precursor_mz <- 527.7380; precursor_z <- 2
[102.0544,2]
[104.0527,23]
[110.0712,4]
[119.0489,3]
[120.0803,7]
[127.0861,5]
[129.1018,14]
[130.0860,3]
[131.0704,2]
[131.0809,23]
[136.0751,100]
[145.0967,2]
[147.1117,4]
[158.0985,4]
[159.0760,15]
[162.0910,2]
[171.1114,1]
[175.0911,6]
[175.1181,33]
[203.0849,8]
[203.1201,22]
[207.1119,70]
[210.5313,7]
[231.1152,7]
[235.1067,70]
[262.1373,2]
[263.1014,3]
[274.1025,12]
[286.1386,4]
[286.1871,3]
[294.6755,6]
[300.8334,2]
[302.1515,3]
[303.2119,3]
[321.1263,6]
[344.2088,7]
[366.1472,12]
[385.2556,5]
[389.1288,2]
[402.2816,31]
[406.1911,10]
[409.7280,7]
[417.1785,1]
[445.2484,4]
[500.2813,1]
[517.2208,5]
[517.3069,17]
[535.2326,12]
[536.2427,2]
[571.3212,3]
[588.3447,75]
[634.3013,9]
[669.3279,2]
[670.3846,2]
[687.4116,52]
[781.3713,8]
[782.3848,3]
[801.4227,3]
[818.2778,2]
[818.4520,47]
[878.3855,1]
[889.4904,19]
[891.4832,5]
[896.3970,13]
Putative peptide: SADFVEGSDK
Probability: 90%
Modified residues: none | Intensity explained: 17% | Bond coverage: 7 of 9 | Precursor neutral mass: 1053.461 Da
Assigned peaks: E immonium (102.0544), F immonium (120.0803), y1-H2O (129.1018), y1-NH3 (130.0860), a2 (131.0809), y1 (147.1117), b2 (159.0760), y2 (262.1373), b3 (274.1025), y4 (406.1911), y5-H2O (517.2208), y5 (535.2326), y6 (634.3013), y7 (781.3713), y8-H2O (878.3855), y8 (896.3970)
Further peaks fit a co-eluting peptide: YAMVADVKR/2 at m/z 526.78, with y1 (175.1181), b2 (235.1067), y2 (303.2119), b3 (366.1472), y3 (402.2816), y4 (517.3069), y5 (588.3447), y6 (687.4116), y7 (818.4520), y8 (889.4904)

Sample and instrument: Digestion enzyme: trypsin. Instrument: Q Exactive HF.